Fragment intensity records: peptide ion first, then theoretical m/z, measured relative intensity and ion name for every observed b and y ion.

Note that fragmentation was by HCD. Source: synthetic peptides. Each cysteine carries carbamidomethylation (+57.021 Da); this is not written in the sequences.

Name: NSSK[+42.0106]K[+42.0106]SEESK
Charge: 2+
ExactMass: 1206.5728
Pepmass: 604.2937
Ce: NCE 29
mz: [147.113, 202.082, 234.145, 363.187, 459.220, 460.240, 492.230, 503.756, 547.272, 579.262, 749.368, 919.473, 1006.505]
intensity: [16, 41, 32, 15, 5, 6, 15, 28, 20, 74, 100, 37, 70]
label: ["y1", "b2", "y2", "y3", "b4", "y7^2", "y4", "y8^2", "y9^2", "y5", "y6", "y7", "y8"]

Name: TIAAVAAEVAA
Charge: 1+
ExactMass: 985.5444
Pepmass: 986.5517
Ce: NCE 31
mz: [161.092, 215.139, 260.160, 286.176, 357.213, 456.282, 527.319, 598.356, 727.398, 826.467]
intensity: [2, 19, 3, 47, 100, 54, 49, 40, 47, 9]
label: ["y2", "b2", "y3", "b3", "b4", "b5", "b6", "b7", "b8", "b9"]

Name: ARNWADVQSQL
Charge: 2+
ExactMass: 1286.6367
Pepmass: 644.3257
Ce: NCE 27
mz: [132.102, 260.160, 342.188, 347.193, 357.670, 407.204, 471.233, 475.251, 514.749, 528.268, 574.320, 578.778, 599.305, 714.332, 813.400, 941.459, 1028.491, 1156.549]
intensity: [4, 16, 4, 21, 6, 21, 22, 10, 23, 9, 2, 6, 27, 63, 71, 100, 32, 10]
label: ["y1", "y2", "b3", "y3", "b6^2", "b7^2", "b8^2", "y4", "b9^2", "b4", "y5", "b10^2", "b5", "b6", "b7", "b8", "b9", "b10"]

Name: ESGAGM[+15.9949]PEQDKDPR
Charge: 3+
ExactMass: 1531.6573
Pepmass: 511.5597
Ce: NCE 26
mz: [175.119, 217.082, 272.172, 492.741, 566.259, 594.769, 630.288, 631.254, 658.799, 702.315, 984.474]
intensity: [1, 2, 100, 23, 3, 23, 3, 2, 10, 3, 2]
label: ["y1", "b2", "y2", "y8^2", "y9^2", "y10^2", "y11^2", "b12^2", "y12^2", "y13^2", "y8"]